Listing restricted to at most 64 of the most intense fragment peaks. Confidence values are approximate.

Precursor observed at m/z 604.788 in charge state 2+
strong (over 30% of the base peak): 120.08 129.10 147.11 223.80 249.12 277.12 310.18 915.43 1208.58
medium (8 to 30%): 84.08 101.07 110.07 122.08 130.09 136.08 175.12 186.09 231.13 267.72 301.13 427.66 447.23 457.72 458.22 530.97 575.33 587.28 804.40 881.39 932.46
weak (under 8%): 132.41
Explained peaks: 147.11 = y1, 310.18 = y2, 447.23 = y3, 575.33 = y4, 804.40 = y6, 932.46 = y7, 277.12 = b2, 129.10 = y1-18, 130.09 = y1-17, 915.43 = y7-17, 457.72 = y7-18^2, 458.22 = y7-17^2, 881.39 = b7-18, 249.12 = a2, 301.13 = int(HY), 84.08 = imm(K-17), 101.07 = imm(Q), 110.07 = imm(H), 120.08 = imm(F), 136.08 = imm(Y)
Ranking:
1. FEQNDKHYK [high, 99%]
Mods: none
Chemical formula: C54H77N15O17
Intensity explained: 78%
Bonds covered: 6 of 8
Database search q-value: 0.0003
Source protein: Heat shock protein 104 (HSP104, P31539)
Location: 795-803
Protein's organism: Saccharomyces cerevisiae
Neutral mass: 1207.561 Da

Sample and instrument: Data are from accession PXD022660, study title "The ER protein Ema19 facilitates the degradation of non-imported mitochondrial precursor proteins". The study covers Chlamydomonas reinhardtii and Saccharomyces cerevisiae. Experimental condition: material: cell lysate; medium: full medium with 2% glucose; extract: GFP-Trap co-immunoprecipitation, on-bead tryptic digest. The protease here was trypsin. The mass spectrometer was Q Exactive HF. These are deconvoluted peaks, so an ion of higher charge, the precursor included, can appear at its 1+ m/z.